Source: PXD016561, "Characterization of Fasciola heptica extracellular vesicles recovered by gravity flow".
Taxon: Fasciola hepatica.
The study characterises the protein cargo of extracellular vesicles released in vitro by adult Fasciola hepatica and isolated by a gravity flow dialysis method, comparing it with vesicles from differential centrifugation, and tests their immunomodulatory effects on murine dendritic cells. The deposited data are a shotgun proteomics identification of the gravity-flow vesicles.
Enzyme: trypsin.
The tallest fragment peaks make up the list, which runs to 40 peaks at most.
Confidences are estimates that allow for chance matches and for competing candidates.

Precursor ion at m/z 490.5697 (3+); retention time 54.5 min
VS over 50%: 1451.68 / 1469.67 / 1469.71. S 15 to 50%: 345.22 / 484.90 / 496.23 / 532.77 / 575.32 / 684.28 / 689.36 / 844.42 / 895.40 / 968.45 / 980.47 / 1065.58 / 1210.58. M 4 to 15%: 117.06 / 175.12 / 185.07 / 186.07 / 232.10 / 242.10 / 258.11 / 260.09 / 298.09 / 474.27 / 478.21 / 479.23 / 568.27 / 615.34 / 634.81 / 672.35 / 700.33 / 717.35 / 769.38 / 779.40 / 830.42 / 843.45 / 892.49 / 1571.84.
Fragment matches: 175.12 (y1); 345.22 (y3); 474.27 (y4); 575.32 (y5); 689.36 (y6); 843.45 (y8); 684.28 (b6); 895.40 (b8); 769.38 (y7-NH3); 717.35 (b7-CH4SO); 484.90 (prec-NH3+++)
Best hit: WGVHM(ox)GPNTEGLR
Confidence: high
Alternatives: W(ox)GVHMGPNTEGLR [very low]
Mods: oxidation on M5
Chemical formula: C63H96N20O19S
Monoisotopic mass: 1468.6881 Da
Precursor mass error: -0.6 ppm
Backbone bonds with an ion: 7 of 12
Residues the ladder does not order: W1-M5, G11-L12